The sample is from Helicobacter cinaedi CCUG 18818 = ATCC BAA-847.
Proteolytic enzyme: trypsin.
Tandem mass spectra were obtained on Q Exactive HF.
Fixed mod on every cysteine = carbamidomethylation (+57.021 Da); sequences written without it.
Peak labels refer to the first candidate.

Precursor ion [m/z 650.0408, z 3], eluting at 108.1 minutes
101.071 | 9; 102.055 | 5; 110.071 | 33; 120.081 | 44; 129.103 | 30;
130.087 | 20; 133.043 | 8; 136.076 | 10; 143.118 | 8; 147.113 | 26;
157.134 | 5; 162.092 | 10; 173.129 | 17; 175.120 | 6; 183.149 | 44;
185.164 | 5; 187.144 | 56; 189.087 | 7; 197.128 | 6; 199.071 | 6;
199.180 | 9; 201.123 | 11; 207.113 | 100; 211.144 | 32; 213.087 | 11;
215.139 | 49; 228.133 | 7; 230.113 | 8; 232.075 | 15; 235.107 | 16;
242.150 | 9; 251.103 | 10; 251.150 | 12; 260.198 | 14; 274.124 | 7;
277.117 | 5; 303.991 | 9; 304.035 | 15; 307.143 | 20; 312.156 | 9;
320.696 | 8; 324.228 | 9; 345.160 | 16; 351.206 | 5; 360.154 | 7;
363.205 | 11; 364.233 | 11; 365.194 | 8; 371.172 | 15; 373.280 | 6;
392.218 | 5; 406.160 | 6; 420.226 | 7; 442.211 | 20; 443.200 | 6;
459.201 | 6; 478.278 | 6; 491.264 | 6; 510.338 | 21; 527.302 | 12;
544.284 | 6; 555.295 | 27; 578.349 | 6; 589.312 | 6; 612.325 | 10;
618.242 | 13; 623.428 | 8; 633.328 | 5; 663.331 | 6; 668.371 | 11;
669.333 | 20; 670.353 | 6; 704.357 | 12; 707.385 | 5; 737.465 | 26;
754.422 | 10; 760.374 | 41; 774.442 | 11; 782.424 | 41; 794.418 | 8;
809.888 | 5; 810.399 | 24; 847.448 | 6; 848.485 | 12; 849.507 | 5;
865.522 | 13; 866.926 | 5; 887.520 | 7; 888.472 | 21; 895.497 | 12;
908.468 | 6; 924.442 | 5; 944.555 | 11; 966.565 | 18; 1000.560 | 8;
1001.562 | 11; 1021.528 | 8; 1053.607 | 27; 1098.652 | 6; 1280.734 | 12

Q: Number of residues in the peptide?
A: Peptide length = 18 residues.

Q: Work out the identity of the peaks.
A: 147.113: y1; 260.198: y2; 373.280: y3; 187.144: y3++; 510.338: y4; 623.428: y5; 737.465: y6; 865.522: y7; 966.565: y8; 1053.607: y9; 527.302: y9++; 1280.734: y12; 211.144: b2; 324.228: b3; 555.295: b5; 668.371: b6; 782.424: b8; 895.497: b9; 129.103: y1-H2O; 130.087: y1-NH3; 848.485: y7-NH3; 707.385: b7-H2O; 183.149: a2; 754.422: a8; 228.133: internal IGG; 242.150: internal AIG; 345.160: internal ICA; 364.233: internal IHL; 365.194: internal NIH; 371.172: internal PIC; 442.211: internal PICA; 478.278: internal NIHL; 101.071: imm Q; 110.071: imm H; 133.043: imm C(cam)

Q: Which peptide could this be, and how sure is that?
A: {"IPICAIGGISTQNIHLLK": "99%"}

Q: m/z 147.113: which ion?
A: The m/z 147.113 peak is y1, meaning the last residue (K), charge 1+.